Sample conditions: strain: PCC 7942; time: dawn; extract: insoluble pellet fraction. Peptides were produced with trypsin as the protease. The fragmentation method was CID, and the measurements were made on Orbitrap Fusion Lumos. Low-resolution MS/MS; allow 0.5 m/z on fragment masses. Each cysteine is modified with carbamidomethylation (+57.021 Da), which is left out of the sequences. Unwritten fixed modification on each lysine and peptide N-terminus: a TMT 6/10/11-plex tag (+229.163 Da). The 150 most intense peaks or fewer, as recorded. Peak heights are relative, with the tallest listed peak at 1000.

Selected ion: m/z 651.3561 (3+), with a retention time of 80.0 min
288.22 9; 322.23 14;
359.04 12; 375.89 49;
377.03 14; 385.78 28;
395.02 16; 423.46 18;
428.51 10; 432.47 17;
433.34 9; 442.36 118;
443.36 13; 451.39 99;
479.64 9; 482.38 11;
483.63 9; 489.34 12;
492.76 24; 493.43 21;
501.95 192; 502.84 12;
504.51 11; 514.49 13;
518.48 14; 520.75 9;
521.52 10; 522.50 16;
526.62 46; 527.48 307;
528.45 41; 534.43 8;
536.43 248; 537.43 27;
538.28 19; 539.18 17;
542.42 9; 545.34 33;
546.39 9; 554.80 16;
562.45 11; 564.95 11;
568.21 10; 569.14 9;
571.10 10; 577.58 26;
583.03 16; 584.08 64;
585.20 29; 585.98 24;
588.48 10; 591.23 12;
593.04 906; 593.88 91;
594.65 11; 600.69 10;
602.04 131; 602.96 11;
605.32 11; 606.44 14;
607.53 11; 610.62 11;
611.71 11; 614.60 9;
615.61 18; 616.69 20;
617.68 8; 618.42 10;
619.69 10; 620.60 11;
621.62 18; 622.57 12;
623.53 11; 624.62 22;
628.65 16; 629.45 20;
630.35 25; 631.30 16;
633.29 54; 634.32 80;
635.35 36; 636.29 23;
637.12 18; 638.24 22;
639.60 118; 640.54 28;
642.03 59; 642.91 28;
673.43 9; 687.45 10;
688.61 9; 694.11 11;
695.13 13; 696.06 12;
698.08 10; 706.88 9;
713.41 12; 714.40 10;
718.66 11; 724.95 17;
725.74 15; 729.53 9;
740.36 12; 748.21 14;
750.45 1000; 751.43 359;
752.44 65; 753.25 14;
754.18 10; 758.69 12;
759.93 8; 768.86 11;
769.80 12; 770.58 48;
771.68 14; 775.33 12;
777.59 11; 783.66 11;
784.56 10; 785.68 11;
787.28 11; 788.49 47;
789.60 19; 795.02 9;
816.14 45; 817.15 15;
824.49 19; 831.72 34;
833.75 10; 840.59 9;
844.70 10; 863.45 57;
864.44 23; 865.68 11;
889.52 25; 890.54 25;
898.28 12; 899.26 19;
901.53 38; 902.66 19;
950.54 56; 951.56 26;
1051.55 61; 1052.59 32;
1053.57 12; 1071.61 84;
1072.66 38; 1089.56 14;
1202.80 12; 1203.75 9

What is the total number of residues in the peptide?
Residues: 15.

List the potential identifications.
- LSEQTITSLPDSYLR | confident

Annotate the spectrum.
750.45 y6, 593.04 b9-18^2, 536.43 b8-18^2, 501.95 b7^2, 602.04 b9^2, 451.39 y3, 1071.61 b8-18, 1051.55 y9, 863.45 y7, 950.54 y8, 633.29 y11^2, 375.89 y6^2, 788.49 b5, 901.53 b6, 545.34 b8^2, 1052.59 y9 isotope, 951.56 y8 isotope, 889.52 b14^2, 864.44 y7 isotope, 902.66 b6 isotope, 789.60 b5 isotope

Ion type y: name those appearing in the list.
y3, y6, y7, y8, y9 and y11.